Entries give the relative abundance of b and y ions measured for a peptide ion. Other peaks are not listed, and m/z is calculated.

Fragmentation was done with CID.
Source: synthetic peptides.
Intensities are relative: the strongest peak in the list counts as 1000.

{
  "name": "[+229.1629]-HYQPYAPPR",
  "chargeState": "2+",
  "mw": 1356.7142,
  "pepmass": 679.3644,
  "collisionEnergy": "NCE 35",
  "masses": [272.172,367.229,369.224,378.206,440.262,459.737,495.256,530.292,543.782,592.309,603.325,658.351,700.378,755.404,828.436,918.467,989.504,991.500,1086.557,1183.610],
  "heights": [30,280,220,10,70,20,70,280,70,70,170,1000,610,20,260,110,650,620,40,70],
  "ion": ["y(2)","b(1)","y(3)","b(4)++","y(4)","b(5)++","b(6)++","b(2)","b(7)++","b(8)++","y(5)","b(3)","y(6)","b(4)","y(7)","b(5)","b(6)","y(8)","b(7)","b(8)"]
}

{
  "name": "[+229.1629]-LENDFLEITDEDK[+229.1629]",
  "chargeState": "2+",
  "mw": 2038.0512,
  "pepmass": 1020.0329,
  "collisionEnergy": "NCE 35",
  "masses": [343.254,376.276,472.297,491.303,586.340,620.345,701.367,735.372,836.420,848.435,949.504,961.519,1078.547,1090.562,1191.631,1203.646,1304.694,1338.699,1419.720,1453.726,1548.763,1567.769,1663.790,1696.812],
  "heights": [80,520,150,120,100,540,1000,130,360,230,320,260,240,470,180,290,70,660,460,60,90,130,420,100],
  "ion": ["b(1)","y(1)","b(2)","y(2)","b(3)","y(3)","b(4)","y(4)","y(5)","b(5)","y(6)","b(6)","y(7)","b(7)","y(8)","b(8)","b(9)","y(9)","b(10)","y(10)","b(11)","y(11)","b(12)","y(12)"]
}

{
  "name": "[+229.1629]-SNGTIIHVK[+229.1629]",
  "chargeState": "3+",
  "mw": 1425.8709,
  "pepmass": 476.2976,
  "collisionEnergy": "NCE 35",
  "masses": [306.705,317.202,363.247,376.276,419.789,431.245,488.267,526.309,589.314,612.403,702.398,725.487,815.482],
  "heights": [700,20,100,1000,20,10,10,210,180,550,570,50,680],
  "ion": ["y(3)++","b(1)","y(4)++","y(1)","y(5)++","b(2)","b(3)","b(8)++","b(4)","y(3)","b(5)","y(4)","b(6)"]
}

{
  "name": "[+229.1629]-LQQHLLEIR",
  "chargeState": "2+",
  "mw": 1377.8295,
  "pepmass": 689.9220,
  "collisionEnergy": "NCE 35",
  "masses": [288.203,343.254,368.719,417.246,425.261,471.313,481.803,530.330,546.324,599.371,602.866,643.414,736.430,780.473,849.514,908.531,962.598,1036.590,1091.641,1204.725],
  "heights": [730,200,290,70,330,190,200,120,660,290,140,160,350,230,320,200,270,360,1000,190],
  "ion": ["y(2)","b(1)","b(4)++","y(3)","b(5)++","b(2)","b(6)++","y(4)","b(7)++","b(3)","b(8)++","y(5)","b(4)","y(6)","b(5)","y(7)","b(6)","y(8)","b(7)","b(8)"]
}

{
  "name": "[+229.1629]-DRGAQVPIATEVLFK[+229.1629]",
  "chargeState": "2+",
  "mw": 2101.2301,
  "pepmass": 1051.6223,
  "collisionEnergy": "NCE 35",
  "masses": [345.197,376.276,477.272,501.298,523.344,533.814,558.320,569.333,575.358,619.856,629.357,636.428,673.418,684.378,733.912,735.497,737.448,757.415,790.454,856.484,864.539,879.527,953.537,965.587,1036.624,1066.621,1137.658,1149.708,1238.705,1246.761,1345.829,1367.748,1466.816,1473.888,1544.925,1579.901,1601.946,1726.969,1758.047],
  "heights": [30,280,10,90,400,10,20,40,30,20,40,250,10,230,250,280,20,130,140,430,230,1000,50,260,230,70,110,30,50,840,130,360,250,20,40,250,160,330,60],
  "ion": ["b(1)","y(1)","b(7)++","b(2)","y(2)","b(8)++","b(3)","b(9)++","y(8)++","b(10)++","b(4)","y(3)","y(10)++","b(11)++","b(12)++","y(4)","y(11)++","b(5)","b(13)++","b(6)","y(5)","y(14)++","b(7)","y(6)","y(7)","b(8)","b(9)","y(8)","b(10)","y(9)","y(10)","b(11)","b(12)","y(11)","y(12)","b(13)","y(13)","b(14)","y(14)"]
}

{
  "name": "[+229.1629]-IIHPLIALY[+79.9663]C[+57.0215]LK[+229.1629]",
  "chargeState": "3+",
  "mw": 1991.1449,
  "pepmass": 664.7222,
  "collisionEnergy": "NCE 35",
  "masses": [297.202,325.199,343.254,345.729,376.276,402.271,456.338,458.813,489.360,494.331,503.256,538.774,550.873,593.397,595.316,649.390,651.858,672.388,690.450,700.385,752.403,768.914,803.534,808.945,892.420,916.618,987.655,1005.504,1076.541,1100.739,1189.625],
  "heights": [80,10,30,130,470,640,100,980,190,1000,250,170,320,660,130,400,30,120,10,330,260,20,120,190,490,200,150,480,490,20,80],
  "ion": ["b(3)++","y(3)++","b(1)","b(4)++","y(1)","b(5)++","b(2)","b(6)++","y(2)","b(7)++","y(5)++","y(6)++","b(8)++","b(3)","y(7)++","y(3)","y(8)++","b(9)++","b(4)","y(9)++","b(10)++","y(10)++","b(5)","b(11)++","y(4)","b(6)","b(7)","y(5)","y(6)","b(8)","y(7)"]
}

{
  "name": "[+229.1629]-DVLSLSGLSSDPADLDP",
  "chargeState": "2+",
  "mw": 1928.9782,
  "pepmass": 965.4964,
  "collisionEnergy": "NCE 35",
  "masses": [344.182,345.197,444.266,459.209,530.246,557.350,627.298,644.382,742.325,757.466,829.357,844.498,901.519,916.389,1014.603,1029.474,1086.495,1101.635,1173.527,1188.667,1286.611,1303.694,1373.643,1471.784,1586.811,1699.895,1814.922],
  "heights": [20,10,30,10,10,140,220,40,70,180,50,180,80,320,1000,20,80,160,60,180,10,390,30,30,30,60,60],
  "ion": ["y(3)","b(1)","b(2)","y(4)","y(5)","b(3)","y(6)","b(4)","y(7)","b(5)","y(8)","b(6)","b(7)","y(9)","b(8)","y(10)","y(11)","b(9)","y(12)","b(10)","y(13)","b(11)","y(14)","b(13)","b(14)","b(15)","b(16)"]
}

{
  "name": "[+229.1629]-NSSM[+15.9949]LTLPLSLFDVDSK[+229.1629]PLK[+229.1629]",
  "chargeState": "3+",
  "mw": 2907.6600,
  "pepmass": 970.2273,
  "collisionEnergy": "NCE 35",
  "masses": [376.276,431.245,489.360,515.855,573.368,586.413,622.903,778.397,854.008,879.444,910.550,943.670,959.077,992.528,1015.619,1030.703,1066.143,1122.685,1145.729,1162.135,1196.202,1202.665,1244.798,1267.203,1283.234,1359.825,1878.972],
  "heights": [417,83,167,1000,167,500,583,167,250,417,83,500,250,167,167,167,167,83,167,417,83,83,167,83,83,83,83],
  "ion": ["y(1)","b(2)","y(2)","y(5)++","y(6)++","y(3)","y(7)++","b(5)","y(11)++","b(6)","y(12)++","y(4)","y(13)++","b(7)","y(14)++","y(5)","y(15)++","y(16)++","y(6)","b(17)++","y(17)++","b(9)","y(7)","b(19)++","y(19)++","y(8)","b(15)"]
}

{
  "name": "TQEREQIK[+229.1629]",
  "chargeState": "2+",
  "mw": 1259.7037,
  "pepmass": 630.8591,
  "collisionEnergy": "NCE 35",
  "masses": [230.114,258.132,359.156,373.734,376.276,386.683,443.225,451.785,489.360,515.257,516.306,580.335,617.418,644.300,746.461,772.358,885.442,902.562,1031.605],
  "heights": [480,40,260,10,1000,30,120,60,80,580,160,70,120,30,40,60,620,160,160],
  "ion": ["b(2)","b(4)++","b(3)","y(4)++","y(1)","b(6)++","b(7)++","y(5)++","y(2)","b(4)","y(6)++","y(7)++","y(3)","b(5)","y(4)","b(6)","b(7)","y(5)","y(6)"]
}